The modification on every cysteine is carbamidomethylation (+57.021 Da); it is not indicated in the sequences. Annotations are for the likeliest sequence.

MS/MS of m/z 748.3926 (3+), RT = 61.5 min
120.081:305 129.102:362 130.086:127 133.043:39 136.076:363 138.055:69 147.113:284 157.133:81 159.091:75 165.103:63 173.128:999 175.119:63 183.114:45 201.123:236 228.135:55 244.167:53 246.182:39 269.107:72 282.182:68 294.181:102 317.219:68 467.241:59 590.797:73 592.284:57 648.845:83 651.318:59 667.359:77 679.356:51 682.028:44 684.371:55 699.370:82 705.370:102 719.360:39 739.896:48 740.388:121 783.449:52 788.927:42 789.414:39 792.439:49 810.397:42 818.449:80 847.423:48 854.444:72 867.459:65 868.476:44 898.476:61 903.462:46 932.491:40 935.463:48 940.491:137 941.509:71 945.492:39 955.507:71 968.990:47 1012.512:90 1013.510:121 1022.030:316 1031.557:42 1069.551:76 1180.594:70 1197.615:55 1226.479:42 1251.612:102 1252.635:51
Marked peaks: 147.113 y(1) +K, 294.181 y(2) +F, 684.371 y(5) +YNI, 783.449 y(6) +V, 898.476 y(7) +D, 1012.512 y(8) +N, 740.388 y(12)++, 940.491 y(15)++ +FRP, 1022.030 y(16)++ +Y, 201.123 b(2) +SI, 667.359 b(5) +YFR, 129.102 y(1)-H2O, 130.086 y(1)-NH3, 1251.612 y(10)-NH3, 1013.510 y(16)-NH3++, 1069.551 y(17)-H2O++, 183.114 b(2)-H2O, 173.128 a(2), 228.135 internal NI, 467.241 internal YFR, 679.356 internal PPNQKN, 120.081 immonium F, 136.076 immonium Y
Suggested sequence: SIYFRPPNQKNDVYNIFK
ID confidence: 99%
PTMs: none; Chemical formula: C105H155N27O28; Calculated monoisotopic mass: 2242.1535 Da; Share of listed intensity explained: 64%; Bond coverage: 10 of 17; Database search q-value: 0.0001; Taxon: Dicentrarchus labrax; Order taken from the database: S1-I2, F4-R5, P7-K10, Y14-I16

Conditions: The sample comes from Dicentrarchus labrax. Experimental condition: material: blood serum. The peptides result from digestion with trypsin. Instrument for these spectra: Orbitrap Exploris 480.